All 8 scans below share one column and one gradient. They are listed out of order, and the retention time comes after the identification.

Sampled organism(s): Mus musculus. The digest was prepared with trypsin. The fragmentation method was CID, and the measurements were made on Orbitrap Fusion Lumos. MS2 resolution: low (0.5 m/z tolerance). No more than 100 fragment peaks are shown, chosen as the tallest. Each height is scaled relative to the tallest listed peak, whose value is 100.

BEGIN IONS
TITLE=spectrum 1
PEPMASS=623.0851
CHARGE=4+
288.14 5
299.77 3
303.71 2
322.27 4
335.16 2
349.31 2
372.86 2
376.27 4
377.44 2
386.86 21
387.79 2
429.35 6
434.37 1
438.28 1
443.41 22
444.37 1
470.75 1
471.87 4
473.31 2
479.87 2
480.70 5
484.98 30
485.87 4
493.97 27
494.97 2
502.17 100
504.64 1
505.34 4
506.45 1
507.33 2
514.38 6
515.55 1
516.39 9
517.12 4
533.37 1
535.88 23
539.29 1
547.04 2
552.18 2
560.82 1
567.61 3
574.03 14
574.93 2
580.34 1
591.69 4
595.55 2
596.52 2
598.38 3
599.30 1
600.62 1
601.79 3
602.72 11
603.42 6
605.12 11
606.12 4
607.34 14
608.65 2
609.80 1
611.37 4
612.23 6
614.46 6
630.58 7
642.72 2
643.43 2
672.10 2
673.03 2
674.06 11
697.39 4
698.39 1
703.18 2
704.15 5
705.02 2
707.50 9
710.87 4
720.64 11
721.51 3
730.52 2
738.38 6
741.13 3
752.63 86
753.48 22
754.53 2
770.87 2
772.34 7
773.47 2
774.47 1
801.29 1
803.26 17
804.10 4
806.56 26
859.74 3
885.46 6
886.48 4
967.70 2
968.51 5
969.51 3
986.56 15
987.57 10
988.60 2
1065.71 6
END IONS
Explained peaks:
376.27 → y1
516.39 → y7(2+)
574.03 → y8(2+)
630.58 → y9(2+)
704.15 → y10(2+)
752.63 → y11(2+)
502.17 → y11(3+)
803.26 → y12(2+)
535.88 → y12(3+)
859.74 → y13(2+)
643.43 → b3
772.34 → b4
386.86 → b4(2+)
885.46 → b5
443.41 → b5(2+)
986.56 → b6
493.97 → b6(2+)
968.51 → b6-18
484.98 → b6-18(2+)
349.31 → a1
773.47 → b4 isotope
886.48 → b5 isotope
969.51 → b6-18 isotope
987.57 → b6 isotope
Proposed sequence: (+229.16)-FHEEITPM(+15.99)LDGITNNRK(+229.16)
Estimated confidence: 99%
RT (min): 121.8

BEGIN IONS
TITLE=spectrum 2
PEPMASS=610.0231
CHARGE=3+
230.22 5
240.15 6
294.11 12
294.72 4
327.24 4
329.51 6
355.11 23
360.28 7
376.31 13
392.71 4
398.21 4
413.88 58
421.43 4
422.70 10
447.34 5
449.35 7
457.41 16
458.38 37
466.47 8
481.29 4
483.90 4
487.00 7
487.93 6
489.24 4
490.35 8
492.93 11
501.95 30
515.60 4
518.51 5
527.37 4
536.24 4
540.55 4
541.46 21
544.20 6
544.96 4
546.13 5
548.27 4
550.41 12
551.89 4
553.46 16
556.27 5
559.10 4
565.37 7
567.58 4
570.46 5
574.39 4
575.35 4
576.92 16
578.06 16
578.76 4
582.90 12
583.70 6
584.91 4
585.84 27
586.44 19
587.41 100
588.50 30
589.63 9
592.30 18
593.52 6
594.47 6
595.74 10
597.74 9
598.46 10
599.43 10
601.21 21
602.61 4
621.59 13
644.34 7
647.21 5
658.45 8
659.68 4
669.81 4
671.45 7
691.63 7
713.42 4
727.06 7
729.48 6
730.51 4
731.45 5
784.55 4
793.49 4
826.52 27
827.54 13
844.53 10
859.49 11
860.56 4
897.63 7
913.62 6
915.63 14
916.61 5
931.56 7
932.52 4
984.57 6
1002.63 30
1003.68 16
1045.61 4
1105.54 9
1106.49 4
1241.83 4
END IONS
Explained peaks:
376.31 → y1
490.35 → y2
587.41 → y3
658.45 → y4
729.48 → y5
826.52 → y6
413.88 → y6(2+)
913.62 → y7
457.41 → y7(2+)
644.34 → b4
731.45 → b5
844.53 → b6
915.63 → b7
458.38 → b7(2+)
1002.63 → b8
501.95 → b8(2+)
550.41 → b9(2+)
585.84 → b10(2+)
1241.83 → b11
621.59 → b11(2+)
713.42 → b5-18
541.46 → b9-18(2+)
576.92 → b10-18(2+)
492.93 → y8(2+) or b8-18(2+)
588.50 → y3 isotope
730.51 → y5 isotope
827.54 → y6 isotope
916.61 → b7 isotope
1003.68 → b8 isotope
Proposed sequence: (+229.16)-SVVESIASPAAPNK(+229.16)
Estimated confidence: 99%
RT (min): 117.4

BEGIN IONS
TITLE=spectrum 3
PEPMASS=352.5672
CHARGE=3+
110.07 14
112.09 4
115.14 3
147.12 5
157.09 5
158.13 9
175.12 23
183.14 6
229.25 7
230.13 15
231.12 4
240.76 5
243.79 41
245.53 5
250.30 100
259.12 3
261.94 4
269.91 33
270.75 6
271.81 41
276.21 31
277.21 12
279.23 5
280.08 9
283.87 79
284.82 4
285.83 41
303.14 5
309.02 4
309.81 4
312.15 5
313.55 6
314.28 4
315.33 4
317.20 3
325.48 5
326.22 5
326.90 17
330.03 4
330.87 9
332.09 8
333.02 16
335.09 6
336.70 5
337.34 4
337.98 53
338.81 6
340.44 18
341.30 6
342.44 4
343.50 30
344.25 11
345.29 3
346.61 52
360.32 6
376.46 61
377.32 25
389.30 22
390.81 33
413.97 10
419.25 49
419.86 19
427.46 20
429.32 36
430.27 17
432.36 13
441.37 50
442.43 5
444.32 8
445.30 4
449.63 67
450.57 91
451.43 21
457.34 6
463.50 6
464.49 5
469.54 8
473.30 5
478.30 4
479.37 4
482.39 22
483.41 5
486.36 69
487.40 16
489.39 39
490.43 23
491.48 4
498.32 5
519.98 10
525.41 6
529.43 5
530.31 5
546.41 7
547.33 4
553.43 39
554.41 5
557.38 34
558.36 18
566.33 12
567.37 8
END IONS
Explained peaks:
175.12 → y1
276.21 → y2
389.30 → y3
486.36 → y4
243.79 → y4(2+)
557.38 → y5
250.30 → b2(2+)
285.83 → b3(2+)
390.81 → b5(2+)
441.37 → b6(2+)
158.13 → y1-17
482.39 → b2-17
432.36 → b6-18(2+)
346.61 → p-18(3+)
483.41 → b2-17 isotope
487.40 → y4 isotope
Proposed sequence: (+229.16)-IRAPITR
Estimated confidence: 98%
RT (min): 40.4

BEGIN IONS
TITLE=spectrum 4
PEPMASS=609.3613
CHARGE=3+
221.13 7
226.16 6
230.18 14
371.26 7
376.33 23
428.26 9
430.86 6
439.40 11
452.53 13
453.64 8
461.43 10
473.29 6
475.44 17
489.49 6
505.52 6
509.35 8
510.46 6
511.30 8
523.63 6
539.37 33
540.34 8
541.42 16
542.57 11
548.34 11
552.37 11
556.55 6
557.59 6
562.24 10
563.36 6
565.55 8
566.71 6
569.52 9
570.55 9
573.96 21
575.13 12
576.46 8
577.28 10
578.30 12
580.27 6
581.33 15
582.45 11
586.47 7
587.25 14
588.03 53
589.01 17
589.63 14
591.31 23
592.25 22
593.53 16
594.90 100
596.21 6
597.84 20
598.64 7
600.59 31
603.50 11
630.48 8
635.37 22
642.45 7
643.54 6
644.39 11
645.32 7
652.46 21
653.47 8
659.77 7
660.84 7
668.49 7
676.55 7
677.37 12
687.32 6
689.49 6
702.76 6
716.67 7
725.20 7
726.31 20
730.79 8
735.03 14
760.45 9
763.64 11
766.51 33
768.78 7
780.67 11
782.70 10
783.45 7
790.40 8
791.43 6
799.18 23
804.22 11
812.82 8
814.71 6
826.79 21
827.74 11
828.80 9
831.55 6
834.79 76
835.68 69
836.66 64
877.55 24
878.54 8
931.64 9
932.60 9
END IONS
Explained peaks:
376.33 → y1
539.37 → y2
652.46 → y3
780.67 → y4
877.55 → y5
439.40 → y5(2+)
763.64 → y10(2+)
475.44 → b6(2+)
588.03 → b8(2+)
644.39 → b9(2+)
586.47 → b3-18
576.46 → a3
540.34 → y2 isotope
653.47 → y3 isotope
878.54 → y5 isotope
Proposed sequence: (+229.16)-AFRPFTPQIYK(+229.16)
Estimated confidence: 99%
RT (min): 147.7

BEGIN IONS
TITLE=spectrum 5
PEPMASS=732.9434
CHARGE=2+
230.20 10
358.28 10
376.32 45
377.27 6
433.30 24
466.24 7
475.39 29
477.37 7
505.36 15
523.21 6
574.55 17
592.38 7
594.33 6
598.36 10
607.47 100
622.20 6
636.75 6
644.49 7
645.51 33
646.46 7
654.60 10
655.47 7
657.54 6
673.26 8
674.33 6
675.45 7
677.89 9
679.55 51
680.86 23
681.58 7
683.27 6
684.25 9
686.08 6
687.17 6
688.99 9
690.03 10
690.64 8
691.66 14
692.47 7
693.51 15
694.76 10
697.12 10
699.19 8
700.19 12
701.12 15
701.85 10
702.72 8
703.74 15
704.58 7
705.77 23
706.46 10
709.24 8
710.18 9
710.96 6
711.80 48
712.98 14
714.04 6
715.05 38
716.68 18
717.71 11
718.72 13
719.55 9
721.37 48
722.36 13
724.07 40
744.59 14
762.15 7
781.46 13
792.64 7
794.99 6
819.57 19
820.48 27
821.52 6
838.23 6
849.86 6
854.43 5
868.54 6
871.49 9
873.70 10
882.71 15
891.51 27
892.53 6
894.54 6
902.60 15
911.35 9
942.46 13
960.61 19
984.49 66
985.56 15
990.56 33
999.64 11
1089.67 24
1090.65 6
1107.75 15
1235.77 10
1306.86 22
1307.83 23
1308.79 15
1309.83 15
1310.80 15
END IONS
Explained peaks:
376.32 → y1
475.39 → y2
574.55 → y3
645.51 → y4
744.59 → y5
873.70 → y6
960.61 → y7
1107.75 → y8
358.28 → b2
505.36 → b3
592.38 → b4
721.37 → b5
820.48 → b6
891.51 → b7
990.56 → b8
1089.67 → b9
477.37 → a3
724.07 → p-18(2+)
377.27 → y1 isotope
646.46 → y4 isotope
722.36 → b5 isotope
821.52 → b6 isotope
892.53 → b7 isotope
Proposed sequence: (+229.16)-GAFSEVAVVK(+229.16)
Estimated confidence: 99%
RT (min): 134.1

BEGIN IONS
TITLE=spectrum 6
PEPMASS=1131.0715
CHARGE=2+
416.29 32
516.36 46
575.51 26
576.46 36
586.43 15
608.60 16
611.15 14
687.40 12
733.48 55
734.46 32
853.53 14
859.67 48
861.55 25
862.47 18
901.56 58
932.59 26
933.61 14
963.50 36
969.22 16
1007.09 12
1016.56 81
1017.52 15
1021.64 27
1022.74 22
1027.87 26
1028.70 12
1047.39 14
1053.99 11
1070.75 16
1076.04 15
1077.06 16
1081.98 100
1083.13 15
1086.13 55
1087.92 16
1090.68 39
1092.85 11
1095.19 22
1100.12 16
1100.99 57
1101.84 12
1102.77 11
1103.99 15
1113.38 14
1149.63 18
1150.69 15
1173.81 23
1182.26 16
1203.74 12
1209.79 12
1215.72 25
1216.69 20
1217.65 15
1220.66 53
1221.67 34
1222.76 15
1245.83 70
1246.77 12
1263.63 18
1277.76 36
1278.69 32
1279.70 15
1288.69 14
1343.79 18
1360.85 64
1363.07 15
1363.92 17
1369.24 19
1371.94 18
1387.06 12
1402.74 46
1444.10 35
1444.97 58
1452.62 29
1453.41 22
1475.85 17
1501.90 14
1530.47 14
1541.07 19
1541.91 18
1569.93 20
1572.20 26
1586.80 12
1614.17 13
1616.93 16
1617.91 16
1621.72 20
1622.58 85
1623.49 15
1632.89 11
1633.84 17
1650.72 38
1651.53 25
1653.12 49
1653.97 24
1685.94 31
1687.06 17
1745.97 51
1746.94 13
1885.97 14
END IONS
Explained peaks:
576.46 → y3
859.67 → y6
1245.83 → y10
1360.85 → y11
1475.85 → y12
1745.97 → y15
516.36 → b4
687.40 → b6
901.56 → b8
1016.56 → b9
1288.69 → b12
1402.74 → b13
1586.80 → b15
1685.94 → b16
1885.97 → b18
1070.75 → y8-17
1343.79 → y11-17
1017.52 → b9 isotope
1246.77 → y10 isotope
1687.06 → b16 isotope
1746.94 → y15 isotope
Proposed sequence: (+229.16)-GGGDGNVDDTGNNPSVSLK(+229.16)
Estimated confidence: 99%
RT (min): 87.2

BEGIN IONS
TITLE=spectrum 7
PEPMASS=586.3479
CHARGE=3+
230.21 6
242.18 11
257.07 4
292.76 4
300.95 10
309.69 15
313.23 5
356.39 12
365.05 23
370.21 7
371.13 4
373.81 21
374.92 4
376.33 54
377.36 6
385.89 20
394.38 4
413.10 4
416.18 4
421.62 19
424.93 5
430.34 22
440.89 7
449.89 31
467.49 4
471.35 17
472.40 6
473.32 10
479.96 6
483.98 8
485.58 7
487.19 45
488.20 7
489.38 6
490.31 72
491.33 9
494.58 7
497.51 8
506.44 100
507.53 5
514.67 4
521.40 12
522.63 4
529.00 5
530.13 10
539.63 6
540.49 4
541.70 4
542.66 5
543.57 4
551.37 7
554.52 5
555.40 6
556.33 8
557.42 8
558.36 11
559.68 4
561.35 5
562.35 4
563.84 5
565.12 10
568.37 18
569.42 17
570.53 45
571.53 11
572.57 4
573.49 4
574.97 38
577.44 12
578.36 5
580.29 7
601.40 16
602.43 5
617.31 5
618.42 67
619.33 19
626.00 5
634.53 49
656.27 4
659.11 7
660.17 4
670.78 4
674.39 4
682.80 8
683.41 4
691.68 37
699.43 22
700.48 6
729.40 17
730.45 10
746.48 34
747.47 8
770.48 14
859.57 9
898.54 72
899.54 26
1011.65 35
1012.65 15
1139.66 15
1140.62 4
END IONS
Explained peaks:
376.33 → y1
490.31 → y2
618.42 → y3
309.69 → y3(2+)
746.48 → y4
373.81 → y4(2+)
859.57 → y5
430.34 → y5(2+)
530.13 → y7(2+)
471.35 → b2
699.43 → b4
770.48 → b5
385.89 → b5(2+)
898.54 → b6
449.89 → b6(2+)
1011.65 → b7
506.44 → b7(2+)
1139.66 → b8
570.53 → b8(2+)
634.53 → b9(2+)
691.68 → b10(2+)
473.32 → y2-17
601.40 → y3-17
729.40 → y4-17
377.36 → y1 isotope
491.33 → y2 isotope
602.43 → y3-17 isotope
619.33 → y3 isotope
730.45 → y4-17 isotope
747.47 → y4 isotope
899.54 → b6 isotope
1012.65 → b7 isotope
1140.62 → b8 isotope
Proposed sequence: (+229.16)-QLLDAQLQQNK(+229.16)
Estimated confidence: 99%
RT (min): 120.4

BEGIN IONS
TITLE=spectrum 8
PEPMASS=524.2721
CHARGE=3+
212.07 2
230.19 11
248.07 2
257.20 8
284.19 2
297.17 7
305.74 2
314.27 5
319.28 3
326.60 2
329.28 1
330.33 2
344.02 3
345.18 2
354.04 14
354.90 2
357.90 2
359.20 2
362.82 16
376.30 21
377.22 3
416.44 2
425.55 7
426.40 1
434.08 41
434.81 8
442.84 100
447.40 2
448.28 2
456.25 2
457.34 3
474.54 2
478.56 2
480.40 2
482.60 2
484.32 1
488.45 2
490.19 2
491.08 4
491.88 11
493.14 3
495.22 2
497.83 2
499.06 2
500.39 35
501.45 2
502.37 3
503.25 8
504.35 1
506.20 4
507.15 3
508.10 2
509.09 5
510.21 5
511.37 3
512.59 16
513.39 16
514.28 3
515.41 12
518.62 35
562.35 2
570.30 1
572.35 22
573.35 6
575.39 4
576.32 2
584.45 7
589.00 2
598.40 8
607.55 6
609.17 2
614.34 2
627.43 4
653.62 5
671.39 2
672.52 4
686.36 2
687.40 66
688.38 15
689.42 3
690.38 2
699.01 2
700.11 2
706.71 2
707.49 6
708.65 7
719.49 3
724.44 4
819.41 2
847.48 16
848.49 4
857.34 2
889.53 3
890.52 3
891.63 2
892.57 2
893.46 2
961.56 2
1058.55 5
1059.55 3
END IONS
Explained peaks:
376.30 → y1
513.39 → y2
257.20 → y2(2+)
627.43 → y3
314.27 → y3(2+)
724.44 → y4
362.82 → y4(2+)
442.84 → y5(2+)
500.39 → y6(2+)
614.34 → y8(2+)
457.34 → b2
572.35 → b3
687.40 → b4
847.48 → b5
1058.55 → b7
598.40 → b8(2+)
518.62 → p-18(3+)
377.22 → y1 isotope
514.28 → y2 isotope
573.35 → b3 isotope
688.38 → b4 isotope
848.49 → b5 isotope
1059.55 → b7 isotope
Proposed sequence: (+229.16)-NIDDC(+57.02)PNHK(+229.16)
Estimated confidence: 99%
RT (min): 28.0